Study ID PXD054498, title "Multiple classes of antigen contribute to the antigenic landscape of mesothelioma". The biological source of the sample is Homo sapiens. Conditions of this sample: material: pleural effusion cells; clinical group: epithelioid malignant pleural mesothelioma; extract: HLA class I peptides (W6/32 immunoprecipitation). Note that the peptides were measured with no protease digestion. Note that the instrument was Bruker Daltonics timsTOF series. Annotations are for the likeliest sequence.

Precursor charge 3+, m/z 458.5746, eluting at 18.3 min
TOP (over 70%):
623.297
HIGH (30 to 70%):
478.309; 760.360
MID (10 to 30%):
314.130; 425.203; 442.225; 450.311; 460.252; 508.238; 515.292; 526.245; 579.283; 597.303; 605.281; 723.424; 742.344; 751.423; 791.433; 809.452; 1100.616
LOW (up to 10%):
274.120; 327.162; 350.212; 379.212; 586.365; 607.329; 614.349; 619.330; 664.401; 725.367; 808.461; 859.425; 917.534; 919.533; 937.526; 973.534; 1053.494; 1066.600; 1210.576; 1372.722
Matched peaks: 425.203 -> y3 | 526.245 -> y4 | 623.297 -> y5 | 760.360 -> y6 | 859.425 -> y7 | 1100.616 -> y9 | 274.120 -> b2 | 515.292 -> b4 | 614.349 -> b5 | 751.423 -> b6 | 508.238 -> y4-H2O | 605.281 -> y5-H2O | 742.344 -> y6-H2O | 586.365 -> a5 | 723.424 -> a6 | 314.130 -> PTD internal | 350.212 -> LVH internal | 442.225 -> PTDK internal | 478.309 -> KLVH internal
ID: SWKLVHPTDKY (very high, 99%)
Chemical formula: C65H96N16O17
Error: -8.7 ppm
Explained intensity: 63%
Protein match: Cytoplasmic FMR1-interacting protein 1 (CYFIP1, Q7L576)
Organism: Homo sapiens